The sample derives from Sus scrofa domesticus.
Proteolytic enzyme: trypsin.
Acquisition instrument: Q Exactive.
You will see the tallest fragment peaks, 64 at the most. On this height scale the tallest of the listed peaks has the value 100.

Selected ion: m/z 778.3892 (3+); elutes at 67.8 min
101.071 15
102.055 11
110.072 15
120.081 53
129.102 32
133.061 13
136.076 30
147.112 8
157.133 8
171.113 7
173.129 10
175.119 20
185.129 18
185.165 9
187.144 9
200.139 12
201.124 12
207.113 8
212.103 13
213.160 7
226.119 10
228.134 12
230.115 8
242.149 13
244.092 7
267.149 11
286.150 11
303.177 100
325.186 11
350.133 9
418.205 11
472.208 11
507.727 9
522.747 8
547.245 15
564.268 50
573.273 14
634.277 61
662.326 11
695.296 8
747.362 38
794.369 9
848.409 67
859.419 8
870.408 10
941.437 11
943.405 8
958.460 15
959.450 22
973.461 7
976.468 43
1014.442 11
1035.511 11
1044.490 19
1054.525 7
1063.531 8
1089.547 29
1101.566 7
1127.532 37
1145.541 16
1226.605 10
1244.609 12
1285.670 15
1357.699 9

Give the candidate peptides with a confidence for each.
1. IAVM[Oxidation]GHSFGGATVLQTLSEDQR, 99%

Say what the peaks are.
imm Q 101.071
imm E 102.055
imm H 110.072
imm F 120.081
a2 157.133
internal-AV 171.113
internal-TV-CO 173.129
y1 175.119
b2 185.129
internal-VL-CO 185.165
internal-TV 201.124
internal-QT-H2O 212.103
internal-VL 213.160
internal-QT 230.115
internal-LQ 242.149
internal-DQ 244.092
y2-NH3 286.150
y2 303.177
y3 418.205
b11 2+ 522.747
y4 547.245
b12-H2O 2+ 564.268
b12 2+ 573.273
y5 634.277
y6 747.362
y7 848.409
b8 859.419
y8-H2O 958.460
y8-NH3 959.450
b10 973.461
y8 976.468
b11 1044.490
y9 1089.547
b12-H2O 1127.532
b12 1145.541
b13-H2O 1226.605
b13 1244.609
b14 1357.699

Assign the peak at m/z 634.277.
The ion y5 accounts for m/z 634.277: the last 5 residues (SEDQR), charge 1+.

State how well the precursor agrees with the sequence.
Using the theoretical m/z of 778.3900, one obtains an error of -1.0 ppm.